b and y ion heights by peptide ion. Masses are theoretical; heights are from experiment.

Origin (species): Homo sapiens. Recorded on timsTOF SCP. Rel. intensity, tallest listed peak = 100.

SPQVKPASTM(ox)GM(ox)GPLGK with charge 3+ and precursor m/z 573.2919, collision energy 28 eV
313.151 67 b3
354.706 71 b7^2
398.222 76 b8^2
411.696 58 y8^2
412.219 51 b4
414.271 37 y4
462.220 71 y9^2
471.293 51 y5
505.736 64 y10^2
522.263 56 b10^2
541.254 100 y11^2
589.781 49 y12^2
618.328 40 y6
624.292 68 b12^2
652.802 37 b13^2
653.828 81 y13^2
675.349 44 y7
701.329 52 b14^2
703.363 67 y14^2
708.404 38 b7
757.871 56 b15^2
767.392 58 y15^2
795.436 32 b8
815.918 40 y16^2
822.385 37 y8
923.432 25 y9

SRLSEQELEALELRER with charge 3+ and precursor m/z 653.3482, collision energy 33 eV
287.177 59 y4^2
351.698 86 y5^2
443.759 76 y7^2
444.257 85 b4
472.246 100 b8^2
564.822 34 y9^2
573.299 20 b5
573.347 24 y4
629.344 51 y10^2
801.410 49 y13^2
827.942 56 b14^2
830.400 42 b7
857.952 83 y14^2
886.510 31 y7
892.463 67 b15^2
943.484 43 b8
1072.527 28 b9
1143.564 20 b10

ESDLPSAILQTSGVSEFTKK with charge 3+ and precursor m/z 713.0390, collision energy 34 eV
332.109 76 b3
376.255 5 y3
445.193 47 b4
491.764 68 y9^2
523.324 100 y4
542.246 53 b5
652.366 74 y5
662.859 71 y12^2
700.315 29 b7
739.398 32 y6
754.920 69 y14^2
798.436 54 y15^2
838.467 48 y7
846.962 91 y16^2
895.488 30 y8
903.504 40 y17^2
961.017 37 y18^2
982.520 12 y9
1083.568 46 y10

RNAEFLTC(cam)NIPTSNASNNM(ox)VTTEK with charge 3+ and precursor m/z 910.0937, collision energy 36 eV
276.155 59 y2
366.195 44 b6^2
377.203 45 y3
471.231 45 b4
478.251 38 y4
496.735 73 b8^2
520.240 39 y9^2
553.756 54 b9^2
577.319 43 y5
610.298 66 b10^2
618.299 36 b5
731.383 37 b6
755.346 100 y14^2
809.886 69 b14^2
811.888 56 y15^2
832.431 36 b7
838.398 69 y7
845.404 40 b15^2
945.942 5 b17^2
952.440 26 y8
992.462 16 b8
1039.472 21 y9
1106.505 32 b9
1219.589 34 b10
1224.552 10 y11
1311.584 28 y12
1509.685 14 y14

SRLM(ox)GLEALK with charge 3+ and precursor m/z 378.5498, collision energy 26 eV
260.197 84 y2
331.234 63 y3
357.224 60 b3
460.277 100 y4
504.260 55 b4
561.281 93 b5
573.361 29 y5
630.382 75 y6
874.445 60 b8

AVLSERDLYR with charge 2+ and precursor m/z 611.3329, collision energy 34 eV
338.182 37 y2
451.266 100 y3
566.293 46 y4
656.373 28 b6
771.400 43 b7
884.484 27 b8
938.469 48 y7
1047.547 38 b9
1051.553 48 y8

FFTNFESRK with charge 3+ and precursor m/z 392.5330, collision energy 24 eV
390.246 60 y3
441.227 85 y7^2
514.762 100 y8^2
519.289 52 y4
666.357 46 y5
780.400 26 y6
881.448 45 y7

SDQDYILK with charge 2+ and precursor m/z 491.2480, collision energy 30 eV
260.197 53 y2
331.125 44 b3
373.281 73 y3
446.152 25 b4
536.344 100 y4
609.215 4 b5
651.371 64 y5
779.430 48 y6
894.457 23 y7

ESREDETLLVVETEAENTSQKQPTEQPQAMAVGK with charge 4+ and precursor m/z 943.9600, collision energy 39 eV
628.819 45 y12^2
636.328 25 b11^2
700.849 82 b12^2
751.373 5 b13^2
801.429 29 y8
847.343 25 b7
864.441 100 y16^2
960.427 38 b8
971.986 26 y18^2
1036.507 46 y19^2
1073.511 21 b9
1634.776 5 b29^2

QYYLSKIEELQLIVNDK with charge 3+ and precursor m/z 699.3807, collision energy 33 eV
292.129 70 b2
294.671 100 y5^2
351.213 79 y6^2
376.183 68 y3
475.251 54 y4
588.335 45 y5
634.332 65 b10^2
698.361 56 b11^2
701.419 38 y6
721.417 70 y12^2
764.933 98 y13^2
821.475 81 y14^2
829.478 65 y7
942.562 49 y8
984.538 26 y16^2
1071.604 35 y9
1200.647 36 y10

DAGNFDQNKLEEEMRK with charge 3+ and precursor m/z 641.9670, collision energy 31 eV
303.214 44 y2
358.136 35 b4
411.195 53 y6^2
434.254 35 y3
467.737 27 y7^2
505.204 44 b5
531.784 44 y8^2
563.297 36 y4
588.806 42 y9^2
616.781 43 b11^2
620.231 36 b6
652.835 35 y10^2
692.340 9 y5
710.348 8 y11^2
745.823 10 b13^2
748.290 24 b7
783.883 70 y12^2
821.382 36 y6
840.904 75 y13^2
869.415 100 y14^2
889.394 44 b15^2
904.933 33 y15^2
934.466 27 y7
1062.561 11 y8
1103.512 8 b10
1176.604 29 y9
1304.663 5 y10

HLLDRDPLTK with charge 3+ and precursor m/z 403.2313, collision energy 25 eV
240.134 49 b4^2
248.160 55 y2
361.245 47 y3
365.216 83 y6^2
375.698 66 b6^2
424.225 100 b7^2
480.767 47 b8^2
531.291 87 b9^2
573.324 29 y5
750.389 63 b6

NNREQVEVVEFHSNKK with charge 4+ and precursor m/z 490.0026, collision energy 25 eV
321.651 57 b5^2
371.186 57 b6^2
380.709 67 y6^2
385.194 53 b3
435.707 49 b7^2
445.230 74 y7^2
476.283 45 y4
494.764 98 y8^2
514.237 35 b4
544.298 66 y9^2
608.820 71 y10^2
613.342 100 y5
642.295 90 b5
741.360 61 b12^2
741.364 42 b6
760.410 15 y6
889.453 49 y7
988.521 57 y8